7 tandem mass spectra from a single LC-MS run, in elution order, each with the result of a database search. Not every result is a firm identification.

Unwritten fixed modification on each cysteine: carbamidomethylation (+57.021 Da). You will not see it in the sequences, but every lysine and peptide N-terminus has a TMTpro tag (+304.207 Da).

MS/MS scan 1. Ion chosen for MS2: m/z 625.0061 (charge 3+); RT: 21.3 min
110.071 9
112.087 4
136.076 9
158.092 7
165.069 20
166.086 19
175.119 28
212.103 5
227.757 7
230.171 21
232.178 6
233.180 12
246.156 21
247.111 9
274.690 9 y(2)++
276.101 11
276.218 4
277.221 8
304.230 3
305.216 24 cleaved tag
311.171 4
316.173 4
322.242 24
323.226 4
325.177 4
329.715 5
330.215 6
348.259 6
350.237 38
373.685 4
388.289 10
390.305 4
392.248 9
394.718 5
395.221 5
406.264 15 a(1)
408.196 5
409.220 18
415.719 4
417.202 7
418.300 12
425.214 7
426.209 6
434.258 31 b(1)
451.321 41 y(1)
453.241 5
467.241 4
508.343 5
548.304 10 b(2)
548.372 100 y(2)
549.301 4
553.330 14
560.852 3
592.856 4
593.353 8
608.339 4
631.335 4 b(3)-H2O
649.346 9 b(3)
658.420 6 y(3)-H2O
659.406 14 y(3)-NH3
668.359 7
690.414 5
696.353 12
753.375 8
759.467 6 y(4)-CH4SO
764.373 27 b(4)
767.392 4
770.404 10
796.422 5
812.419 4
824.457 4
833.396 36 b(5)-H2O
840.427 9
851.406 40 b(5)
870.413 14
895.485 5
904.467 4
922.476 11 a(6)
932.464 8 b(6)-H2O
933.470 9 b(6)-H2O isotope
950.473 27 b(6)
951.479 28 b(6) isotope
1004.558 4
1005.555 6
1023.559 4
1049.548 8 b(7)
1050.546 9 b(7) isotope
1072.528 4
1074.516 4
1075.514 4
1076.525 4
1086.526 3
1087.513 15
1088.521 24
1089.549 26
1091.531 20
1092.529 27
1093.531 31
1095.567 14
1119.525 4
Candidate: ENTDSVVM(ox)QPK via the M+1 peak
P(correct): 99%
Mods: oxidation on M8 | Monoisotopic mass: 1870.9956 Da | Stretches of unproven order: M8-Q9

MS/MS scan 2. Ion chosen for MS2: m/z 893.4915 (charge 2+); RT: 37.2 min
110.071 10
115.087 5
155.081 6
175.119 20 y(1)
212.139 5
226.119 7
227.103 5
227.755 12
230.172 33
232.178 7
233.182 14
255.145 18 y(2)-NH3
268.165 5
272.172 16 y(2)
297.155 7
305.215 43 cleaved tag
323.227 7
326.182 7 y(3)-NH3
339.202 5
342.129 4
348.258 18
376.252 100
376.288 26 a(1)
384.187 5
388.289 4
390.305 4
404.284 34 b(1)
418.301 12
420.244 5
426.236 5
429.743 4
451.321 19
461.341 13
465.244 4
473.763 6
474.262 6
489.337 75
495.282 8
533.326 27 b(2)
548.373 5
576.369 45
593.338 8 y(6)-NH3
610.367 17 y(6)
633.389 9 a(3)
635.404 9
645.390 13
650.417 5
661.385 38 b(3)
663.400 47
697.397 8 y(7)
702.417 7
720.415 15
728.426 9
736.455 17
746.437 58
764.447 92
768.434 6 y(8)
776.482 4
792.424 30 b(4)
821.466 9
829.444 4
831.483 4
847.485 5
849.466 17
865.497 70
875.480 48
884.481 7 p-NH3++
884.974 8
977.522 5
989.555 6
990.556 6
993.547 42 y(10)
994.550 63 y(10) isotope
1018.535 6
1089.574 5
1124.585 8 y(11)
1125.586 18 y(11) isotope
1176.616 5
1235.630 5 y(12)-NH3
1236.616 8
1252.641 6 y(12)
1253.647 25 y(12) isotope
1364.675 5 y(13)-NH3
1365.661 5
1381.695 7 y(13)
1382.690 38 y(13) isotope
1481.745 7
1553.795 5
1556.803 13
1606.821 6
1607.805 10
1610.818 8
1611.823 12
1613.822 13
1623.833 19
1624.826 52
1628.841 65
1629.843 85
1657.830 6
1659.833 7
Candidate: VEQMPQASPGLAPR via the M+1 peak
P(correct): 99%
Mods: only the fixed ones | Monoisotopic mass: 1783.9575 Da | Stretches of unproven order: P5-Q6, P9-A12

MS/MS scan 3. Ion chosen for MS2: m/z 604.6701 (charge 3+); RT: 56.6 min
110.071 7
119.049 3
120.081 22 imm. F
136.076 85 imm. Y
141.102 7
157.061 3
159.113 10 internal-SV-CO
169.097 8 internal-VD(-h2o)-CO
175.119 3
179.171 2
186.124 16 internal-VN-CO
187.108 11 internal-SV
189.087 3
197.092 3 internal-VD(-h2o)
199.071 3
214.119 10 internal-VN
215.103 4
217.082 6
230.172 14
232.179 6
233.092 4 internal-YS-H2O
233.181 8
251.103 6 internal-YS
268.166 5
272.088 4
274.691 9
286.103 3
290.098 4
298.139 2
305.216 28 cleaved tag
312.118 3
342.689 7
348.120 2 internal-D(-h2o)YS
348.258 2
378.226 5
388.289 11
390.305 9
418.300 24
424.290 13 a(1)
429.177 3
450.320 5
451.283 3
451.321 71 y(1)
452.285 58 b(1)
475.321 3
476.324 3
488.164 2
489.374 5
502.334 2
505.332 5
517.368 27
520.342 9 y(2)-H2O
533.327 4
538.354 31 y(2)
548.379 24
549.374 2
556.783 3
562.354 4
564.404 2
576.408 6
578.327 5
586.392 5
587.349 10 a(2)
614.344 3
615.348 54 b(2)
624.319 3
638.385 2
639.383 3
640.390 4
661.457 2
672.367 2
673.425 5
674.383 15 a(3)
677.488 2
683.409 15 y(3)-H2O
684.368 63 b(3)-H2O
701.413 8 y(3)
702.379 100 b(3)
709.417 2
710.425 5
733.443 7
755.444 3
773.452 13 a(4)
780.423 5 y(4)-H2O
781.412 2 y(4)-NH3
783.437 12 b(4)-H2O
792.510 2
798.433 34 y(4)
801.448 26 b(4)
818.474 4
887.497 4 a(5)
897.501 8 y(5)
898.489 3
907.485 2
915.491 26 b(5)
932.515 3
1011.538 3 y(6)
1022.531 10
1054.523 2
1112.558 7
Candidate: FYSVNVD(-h2o)YSK
P(correct): 60%
Also possible: FYSVNVDYS(-h2o)K (25%)
The fragments leave the site open.

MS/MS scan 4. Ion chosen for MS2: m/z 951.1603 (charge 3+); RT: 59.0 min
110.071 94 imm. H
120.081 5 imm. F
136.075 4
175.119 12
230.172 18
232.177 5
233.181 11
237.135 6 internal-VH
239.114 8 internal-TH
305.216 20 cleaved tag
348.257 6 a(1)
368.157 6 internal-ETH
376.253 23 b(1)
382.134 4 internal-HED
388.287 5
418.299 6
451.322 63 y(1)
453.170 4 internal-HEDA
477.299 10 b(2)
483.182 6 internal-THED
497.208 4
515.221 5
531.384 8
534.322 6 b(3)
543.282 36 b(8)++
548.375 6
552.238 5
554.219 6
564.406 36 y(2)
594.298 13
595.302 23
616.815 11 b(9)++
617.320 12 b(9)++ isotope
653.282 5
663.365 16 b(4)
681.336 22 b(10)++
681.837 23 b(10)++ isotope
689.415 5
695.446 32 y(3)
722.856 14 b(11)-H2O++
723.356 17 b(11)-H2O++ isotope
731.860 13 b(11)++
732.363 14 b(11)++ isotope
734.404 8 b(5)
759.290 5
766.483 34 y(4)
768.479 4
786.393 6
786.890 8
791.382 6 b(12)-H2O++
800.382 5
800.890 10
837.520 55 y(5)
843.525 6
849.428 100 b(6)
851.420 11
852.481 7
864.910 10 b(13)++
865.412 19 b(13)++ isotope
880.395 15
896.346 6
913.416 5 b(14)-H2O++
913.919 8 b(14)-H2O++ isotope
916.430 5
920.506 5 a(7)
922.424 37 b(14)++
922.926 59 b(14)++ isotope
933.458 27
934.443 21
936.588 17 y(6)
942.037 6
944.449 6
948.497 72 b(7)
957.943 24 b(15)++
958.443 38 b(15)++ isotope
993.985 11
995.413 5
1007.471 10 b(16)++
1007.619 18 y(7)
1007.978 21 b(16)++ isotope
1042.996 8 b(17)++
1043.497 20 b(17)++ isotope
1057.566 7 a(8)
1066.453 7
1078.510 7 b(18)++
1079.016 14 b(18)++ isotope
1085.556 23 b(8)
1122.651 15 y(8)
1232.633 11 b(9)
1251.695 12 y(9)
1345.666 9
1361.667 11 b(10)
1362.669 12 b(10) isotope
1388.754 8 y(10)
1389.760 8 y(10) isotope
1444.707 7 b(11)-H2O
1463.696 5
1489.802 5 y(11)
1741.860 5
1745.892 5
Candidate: ATGEADVHFETHEDAVAAMLK via the M+1 peak
P(correct): 99%
Mods: only the fixed ones | Monoisotopic mass: 2849.4515 Da | Stretches of unproven order: none

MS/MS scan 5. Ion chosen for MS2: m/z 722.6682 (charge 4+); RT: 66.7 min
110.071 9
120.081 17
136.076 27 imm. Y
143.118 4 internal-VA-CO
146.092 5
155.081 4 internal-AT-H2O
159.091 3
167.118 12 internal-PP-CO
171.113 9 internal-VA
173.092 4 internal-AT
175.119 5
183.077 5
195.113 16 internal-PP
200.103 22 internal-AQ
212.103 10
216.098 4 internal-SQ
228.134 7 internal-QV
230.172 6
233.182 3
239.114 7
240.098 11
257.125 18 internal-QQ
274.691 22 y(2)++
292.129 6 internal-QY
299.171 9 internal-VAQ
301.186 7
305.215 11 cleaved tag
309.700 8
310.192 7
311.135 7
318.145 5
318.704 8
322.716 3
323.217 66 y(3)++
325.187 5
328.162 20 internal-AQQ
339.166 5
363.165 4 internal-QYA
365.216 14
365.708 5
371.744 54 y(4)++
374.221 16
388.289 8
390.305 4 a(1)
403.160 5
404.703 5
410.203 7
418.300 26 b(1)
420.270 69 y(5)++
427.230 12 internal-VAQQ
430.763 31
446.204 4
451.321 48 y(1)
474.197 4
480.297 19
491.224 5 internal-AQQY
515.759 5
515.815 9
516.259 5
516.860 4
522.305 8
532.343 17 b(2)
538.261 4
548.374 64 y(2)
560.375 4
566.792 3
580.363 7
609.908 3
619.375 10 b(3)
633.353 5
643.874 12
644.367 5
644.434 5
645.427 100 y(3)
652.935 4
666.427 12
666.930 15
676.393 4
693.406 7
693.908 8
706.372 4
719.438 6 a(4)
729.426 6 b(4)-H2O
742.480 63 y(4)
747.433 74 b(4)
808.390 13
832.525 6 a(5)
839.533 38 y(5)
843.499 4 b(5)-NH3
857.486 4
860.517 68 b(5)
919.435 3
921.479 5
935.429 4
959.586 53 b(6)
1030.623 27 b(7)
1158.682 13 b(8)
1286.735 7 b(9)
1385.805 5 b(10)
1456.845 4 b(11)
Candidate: INSQLVAQQVAQQYATPPPPK via the M+1 peak
P(correct): 98%
Mods: only the fixed ones | Monoisotopic mass: 2885.6260 Da | Stretches of unproven order: Q12-T16

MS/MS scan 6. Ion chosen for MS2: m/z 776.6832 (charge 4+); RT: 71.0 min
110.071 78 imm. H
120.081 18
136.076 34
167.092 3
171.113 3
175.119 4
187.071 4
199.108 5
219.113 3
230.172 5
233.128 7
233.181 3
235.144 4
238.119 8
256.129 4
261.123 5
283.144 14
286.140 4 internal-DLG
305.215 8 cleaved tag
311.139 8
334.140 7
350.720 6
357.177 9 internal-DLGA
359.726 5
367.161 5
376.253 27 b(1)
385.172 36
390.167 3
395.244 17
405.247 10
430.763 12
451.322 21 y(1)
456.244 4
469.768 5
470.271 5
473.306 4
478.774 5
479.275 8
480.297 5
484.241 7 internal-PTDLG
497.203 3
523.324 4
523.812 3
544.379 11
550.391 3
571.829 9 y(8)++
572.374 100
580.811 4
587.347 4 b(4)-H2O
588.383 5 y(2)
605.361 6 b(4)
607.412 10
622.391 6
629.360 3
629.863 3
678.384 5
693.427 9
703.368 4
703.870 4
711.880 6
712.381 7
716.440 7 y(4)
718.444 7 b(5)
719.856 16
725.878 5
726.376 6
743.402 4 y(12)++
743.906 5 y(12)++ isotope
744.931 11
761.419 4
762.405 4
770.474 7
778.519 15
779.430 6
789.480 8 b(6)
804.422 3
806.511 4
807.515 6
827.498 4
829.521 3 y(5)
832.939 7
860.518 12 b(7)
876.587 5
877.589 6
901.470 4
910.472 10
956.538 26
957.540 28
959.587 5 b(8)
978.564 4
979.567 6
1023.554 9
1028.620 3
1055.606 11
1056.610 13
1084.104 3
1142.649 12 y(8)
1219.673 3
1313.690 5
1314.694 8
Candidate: AAASLAAVSGTAAASLGSAQPTDLGAHK via the M+1 peak
P(correct): 90%
Mods: only the fixed ones | Monoisotopic mass: 3101.6966 Da | Stretches of unproven order: A2-S4, S9-L16, G17-Q20, P21-D23, G25-A26

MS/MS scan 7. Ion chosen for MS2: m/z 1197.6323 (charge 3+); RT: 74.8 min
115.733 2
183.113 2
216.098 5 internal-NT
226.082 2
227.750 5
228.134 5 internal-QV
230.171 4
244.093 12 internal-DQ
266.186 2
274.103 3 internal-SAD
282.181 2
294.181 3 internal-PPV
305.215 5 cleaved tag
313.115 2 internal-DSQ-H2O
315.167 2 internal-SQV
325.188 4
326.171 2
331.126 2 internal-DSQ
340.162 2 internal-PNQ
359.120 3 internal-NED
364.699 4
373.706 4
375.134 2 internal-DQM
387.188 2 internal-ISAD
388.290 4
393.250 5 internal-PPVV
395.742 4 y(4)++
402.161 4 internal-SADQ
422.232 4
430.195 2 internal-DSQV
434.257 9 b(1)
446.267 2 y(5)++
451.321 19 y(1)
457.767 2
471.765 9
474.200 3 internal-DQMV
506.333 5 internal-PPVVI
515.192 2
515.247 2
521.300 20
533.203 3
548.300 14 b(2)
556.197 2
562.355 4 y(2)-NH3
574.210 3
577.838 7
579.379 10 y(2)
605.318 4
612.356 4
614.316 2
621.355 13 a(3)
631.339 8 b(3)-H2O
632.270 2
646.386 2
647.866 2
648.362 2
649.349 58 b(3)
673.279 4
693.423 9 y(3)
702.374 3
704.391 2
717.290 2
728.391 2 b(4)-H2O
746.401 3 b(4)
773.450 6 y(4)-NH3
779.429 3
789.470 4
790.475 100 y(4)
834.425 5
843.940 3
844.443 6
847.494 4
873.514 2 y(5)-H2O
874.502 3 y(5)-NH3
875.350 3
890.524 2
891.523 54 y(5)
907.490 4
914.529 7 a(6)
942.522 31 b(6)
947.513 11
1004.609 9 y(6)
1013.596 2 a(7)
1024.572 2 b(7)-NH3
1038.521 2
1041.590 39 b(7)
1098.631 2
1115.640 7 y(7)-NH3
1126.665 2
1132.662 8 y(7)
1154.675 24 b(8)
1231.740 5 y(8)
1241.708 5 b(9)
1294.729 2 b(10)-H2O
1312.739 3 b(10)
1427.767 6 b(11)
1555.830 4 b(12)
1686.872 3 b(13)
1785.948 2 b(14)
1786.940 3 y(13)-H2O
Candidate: ENTPPVVISADQMVNEDSQVQITPNQK via the M+1 peak
P(correct): 98%
Mods: only the fixed ones | Monoisotopic mass: 3588.8591 Da | Stretches of unproven order: P5-V6, N15-Q19

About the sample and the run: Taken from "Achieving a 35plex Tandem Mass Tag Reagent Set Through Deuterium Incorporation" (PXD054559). The sample is from Homo sapiens. Recorded for this sample: material: cells. The proteins underwent trypsin digestion. Frag. method: HCD.